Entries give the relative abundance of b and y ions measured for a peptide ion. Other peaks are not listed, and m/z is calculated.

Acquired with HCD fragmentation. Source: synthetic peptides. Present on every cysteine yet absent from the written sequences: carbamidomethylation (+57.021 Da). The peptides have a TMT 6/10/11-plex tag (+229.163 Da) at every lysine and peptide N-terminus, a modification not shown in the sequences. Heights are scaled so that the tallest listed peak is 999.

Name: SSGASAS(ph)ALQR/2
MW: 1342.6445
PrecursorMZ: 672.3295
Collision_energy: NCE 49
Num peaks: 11
175.12 999 y_1
303.18 80 y_2
317.20 160 b_1
404.23 120 b_2
416.26 50 y_3
461.26 200 b_3
487.30 60 y_4
514.23 40 y_10 2+
532.29 410 b_4
619.32 330 b_5
690.36 80 b_6

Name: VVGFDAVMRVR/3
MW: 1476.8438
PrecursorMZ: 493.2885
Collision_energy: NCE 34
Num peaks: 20
175.12 150 y_1
274.19 30 y_2
281.17 20 y_4 2+
329.24 90 b_1
330.70 30 y_5 2+
366.22 999 y_6 2+
423.73 20 y_7 2+
428.31 60 b_2
430.29 10 y_3
485.33 140 b_3
525.78 30 y_9 2+
561.33 40 y_4
575.31 100 y_10 2+
602.84 100 b_9 2+
632.40 40 b_4
652.37 50 b_10 2+
731.43 20 y_6
747.42 290 b_5
818.46 70 b_6
917.53 10 b_7

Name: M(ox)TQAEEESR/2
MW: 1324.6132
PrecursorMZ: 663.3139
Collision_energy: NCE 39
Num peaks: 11
175.12 969 y_1
262.15 999 y_2
391.19 190 y_3
520.24 300 y_4
649.28 70 y_5
677.35 90 b_4
720.32 140 y_6
806.39 50 b_5
848.37 500 y_7
935.43 60 b_6
949.42 340 y_8

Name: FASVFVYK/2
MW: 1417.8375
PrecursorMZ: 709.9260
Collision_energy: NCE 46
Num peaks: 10
376.28 410 y_1
377.24 689 b_1
448.28 579 b_2
535.31 999 b_3
539.34 430 y_2
634.38 450 b_4
638.41 130 y_3
781.44 360 b_5
785.48 100 y_4
880.51 50 b_6

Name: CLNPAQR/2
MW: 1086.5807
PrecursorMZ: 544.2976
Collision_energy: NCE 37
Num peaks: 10
175.12 739 y_1
390.20 310 b_1
471.27 230 y_4
503.28 170 b_2
585.31 100 y_5
617.33 999 b_3
698.39 140 y_6
714.38 80 b_4
785.42 320 b_5
913.48 220 b_6

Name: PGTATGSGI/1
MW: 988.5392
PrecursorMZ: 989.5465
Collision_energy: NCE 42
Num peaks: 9
189.12 40 y_2
327.22 60 b_1
384.24 619 b_2
485.29 999 b_3
556.33 400 b_4
657.38 170 b_5
714.40 120 b_6
801.43 60 b_7
858.45 50 b_8

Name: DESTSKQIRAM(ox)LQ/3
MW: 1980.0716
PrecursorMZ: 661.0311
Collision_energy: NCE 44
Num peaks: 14
147.08 699 y_1
260.16 200 y_2
345.20 939 b_1
474.24 490 b_2
553.81 689 b_6 2+
561.27 370 b_3
617.84 999 b_7 2+
634.33 100 y_5
660.39 340 y_9 2+
662.32 220 b_4
674.38 420 b_8 2+
749.35 180 b_5
787.95 50 b_10 2+
1347.75 30 b_8

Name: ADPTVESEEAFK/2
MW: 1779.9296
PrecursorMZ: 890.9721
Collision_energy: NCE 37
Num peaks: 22
301.21 160 b_1
376.28 210 y_1
416.23 999 b_2
513.29 20 b_3
523.34 140 y_2
594.38 130 y_3
614.33 70 b_4
713.40 50 b_5
723.42 70 y_4
842.45 60 b_6
852.47 30 y_5
929.48 20 b_7
939.50 70 y_6
1058.52 30 b_8
1068.54 50 y_7
1167.61 20 y_8
1187.56 40 b_9
1258.60 30 b_10
1268.66 10 y_9
1365.71 130 y_10
1405.67 10 b_11
1480.74 10 y_11